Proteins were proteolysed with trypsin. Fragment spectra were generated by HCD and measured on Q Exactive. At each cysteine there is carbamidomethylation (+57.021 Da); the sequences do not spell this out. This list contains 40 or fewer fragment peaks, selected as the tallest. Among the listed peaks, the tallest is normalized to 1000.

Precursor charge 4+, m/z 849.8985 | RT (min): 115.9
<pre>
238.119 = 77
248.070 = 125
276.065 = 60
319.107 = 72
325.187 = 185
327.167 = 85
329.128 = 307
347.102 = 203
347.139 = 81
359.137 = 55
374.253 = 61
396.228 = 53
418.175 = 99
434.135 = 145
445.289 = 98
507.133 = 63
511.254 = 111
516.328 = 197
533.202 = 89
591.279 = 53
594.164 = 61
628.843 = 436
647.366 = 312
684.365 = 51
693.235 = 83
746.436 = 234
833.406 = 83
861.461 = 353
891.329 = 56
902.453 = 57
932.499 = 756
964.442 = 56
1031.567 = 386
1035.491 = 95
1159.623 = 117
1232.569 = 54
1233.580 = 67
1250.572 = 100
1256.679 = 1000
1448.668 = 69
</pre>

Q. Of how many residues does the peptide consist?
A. A total of 31 residues.

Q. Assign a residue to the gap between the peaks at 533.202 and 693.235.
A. gap=160.033; residue=cysteine (C) with carbamidomethylation; residue mass=160.031

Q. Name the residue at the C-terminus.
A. R, arginine.

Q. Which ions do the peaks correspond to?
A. SC internal (248.070); DC internal (276.065); SCA internal (319.107); PQV internal (325.187); b(3)-H2O (329.128); CAD internal (347.102); b(3) (347.139); CPT internal (359.137); y(3) (374.253); b(4) (418.175); SCAD internal (434.135); y(4) (445.289); CADC internal (507.133); PQVAD internal (511.254); y(5) (516.328); b(5) (533.202); PYSKD internal (591.279); y(12)++ (628.843); y(6) (647.366); y(13)-NH3++ (684.365); b(6) (693.235); y(7) (746.436); y(8) (861.461); b(8) (891.329); y(9) (932.499); y(10) (1031.567); y(11) (1159.623); y(12) (1256.679)

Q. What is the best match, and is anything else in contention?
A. VSCADCPTPYSKDIEMASQPQVADVMAAAKR (0.99)

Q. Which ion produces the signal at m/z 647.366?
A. m/z 647.366 is identified as y(6), representing the last 6 residues (MAAAKR), charge 1+.